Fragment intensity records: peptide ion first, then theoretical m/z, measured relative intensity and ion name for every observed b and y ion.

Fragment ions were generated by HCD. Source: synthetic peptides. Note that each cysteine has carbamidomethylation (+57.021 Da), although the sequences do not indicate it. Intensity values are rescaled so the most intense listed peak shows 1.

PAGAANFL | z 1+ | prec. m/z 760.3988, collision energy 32
169.10|0.18 b2, 226.12|0.62 b3, 279.17|0.15 y2, 297.16|1.00 b4,
368.19|0.81 b5, 393.21|0.04 y3, 464.25|0.02 y4, 482.24|0.45 b6,
592.31|0.02 y6, 629.30|0.38 b7, 663.35|0.03 y7

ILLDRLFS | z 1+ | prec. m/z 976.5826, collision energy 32
227.18|0.30 b2, 340.26|0.08 b3, 455.29|0.07 b4, 522.30|1.00 y4,
611.39|0.60 b5, 637.33|0.09 y5, 724.47|0.14 b6, 750.41|0.08 y6,
863.50|0.05 y7, 871.54|0.43 b7

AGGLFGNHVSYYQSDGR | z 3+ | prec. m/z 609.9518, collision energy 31
129.07|0.18 b2, 175.12|0.05 y1, 186.09|0.32 b3, 232.14|0.48 y2,
299.17|0.15 b4, 347.17|0.06 y3, 363.16|0.04 y6^2+, 434.20|0.32 y4,
446.24|0.04 b5, 562.26|0.34 y5, 606.28|0.21 y10^2+, 663.30|0.05 y11^2+,
691.81|0.32 y12^2+, 725.32|0.32 y6, 754.36|0.06 b8, 765.34|1.00 y13^2+,
821.88|0.09 y14^2+, 850.39|0.24 y15^2+, 853.43|0.05 b9, 878.91|0.32 y16^2+,
888.38|0.25 y7, 940.46|0.06 b10, 975.42|0.92 y8, 1074.49|0.27 y9,
1103.53|0.05 b11, 1211.54|0.07 y10, 1382.61|0.03 y12

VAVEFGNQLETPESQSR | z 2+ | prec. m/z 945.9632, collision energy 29
171.11|0.24 b2, 175.12|0.15 y1, 262.15|0.13 y2, 270.18|0.22 b3,
399.22|0.13 b4, 477.24|0.26 y4, 703.34|1.00 y6, 804.38|0.71 y7,
845.42|0.10 b8, 933.43|0.75 y8, 1046.51|0.57 y9, 1174.57|0.23 y10,
1288.61|0.17 y11, 1345.63|0.41 y12, 1492.70|0.26 y13, 1621.75|0.09 y14

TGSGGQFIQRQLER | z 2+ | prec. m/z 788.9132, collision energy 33
159.08|0.13 b2, 175.12|1.00 y1, 246.11|0.07 b3, 303.13|0.03 b4,
304.16|0.14 y2, 360.15|0.03 b5, 417.25|0.12 y3, 471.78|0.04 y7^2+,
488.21|0.10 b6, 545.30|0.27 y4, 580.79|0.05 b11^2+, 609.34|0.04 y9^2+,
635.28|0.09 b7, 637.34|0.04 b12^2+, 637.85|0.05 y10^2+, 666.36|0.12 y11^2+,
701.86|0.05 b13^2+, 709.88|0.10 y12^2+, 738.39|0.13 y13^2+, 748.36|0.07 b8,
829.46|0.03 y6, 876.42|0.03 b9, 942.55|0.02 y7, 1032.52|0.14 b10,
1160.58|0.08 b11, 1273.66|0.10 b12, 1402.71|0.51 b13

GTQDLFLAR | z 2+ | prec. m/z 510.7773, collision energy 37
159.08|0.21 b2, 175.12|0.45 y1, 246.16|0.35 y2, 359.24|0.55 y3,
402.16|0.05 b4, 506.31|1.00 y4, 619.39|0.87 y5, 734.42|0.95 y6,
862.48|0.41 y7

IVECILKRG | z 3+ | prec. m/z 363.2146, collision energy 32
213.16|0.04 b2, 232.14|0.14 y2, 237.16|0.02 y4^2+, 293.71|0.05 y5^2+,
360.24|0.44 y3, 373.72|0.30 y6^2+, 438.24|0.17 y7^2+, 473.32|1.00 y4,
487.78|0.11 y8^2+, 502.23|0.01 b4, 586.40|0.71 y5, 746.43|0.85 y6,
875.48|0.32 y7

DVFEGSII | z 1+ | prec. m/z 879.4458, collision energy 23
362.17|0.15 b3, 491.21|0.34 b4, 518.28|0.32 y5, 548.24|0.40 b5,
635.27|1.00 b6, 665.35|0.32 y6, 748.35|0.62 b7

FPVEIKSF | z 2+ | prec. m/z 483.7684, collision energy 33
166.09|0.14 y1, 245.13|0.18 b2, 253.12|0.21 y2, 344.20|0.04 b3,
381.21|0.29 y3, 401.23|0.07 b7^2+, 410.23|1.00 y7^2+, 473.24|0.11 b4,
494.30|0.14 y4, 586.32|0.06 b5, 623.34|0.31 y5, 714.42|0.02 b6,
722.41|0.25 y6, 819.46|0.15 y7

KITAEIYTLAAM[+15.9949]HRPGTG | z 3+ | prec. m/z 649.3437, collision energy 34
177.09|0.09 y2, 242.19|0.32 b2, 312.66|0.23 y6^2+, 331.16|0.55 y4,
343.23|0.14 b3, 386.18|0.14 y7^2+, 414.27|0.09 b4, 421.70|0.18 y8^2+,
457.22|0.27 y9^2+, 460.76|0.14 b8^2+, 487.26|0.50 y5, 513.76|0.09 y10^2+,
543.31|0.23 b5, 564.28|0.27 y11^2+, 624.32|0.86 y6, 645.82|0.23 y12^2+,
656.40|0.50 b6, 702.36|0.18 y13^2+, 730.38|0.09 b13^2+, 766.88|0.27 y14^2+,
771.36|0.45 y7, 802.40|0.23 y15^2+, 808.43|0.14 b14^2+, 819.46|0.27 b7,
842.39|0.73 y8, 852.92|0.55 y16^2+, 885.47|0.09 b16^2+, 909.46|0.36 y17^2+,
913.43|1.00 y9, 920.51|0.36 b8, 1026.51|0.27 y10, 1033.59|0.09 b9,
1127.56|0.36 y11, 1290.63|0.27 y12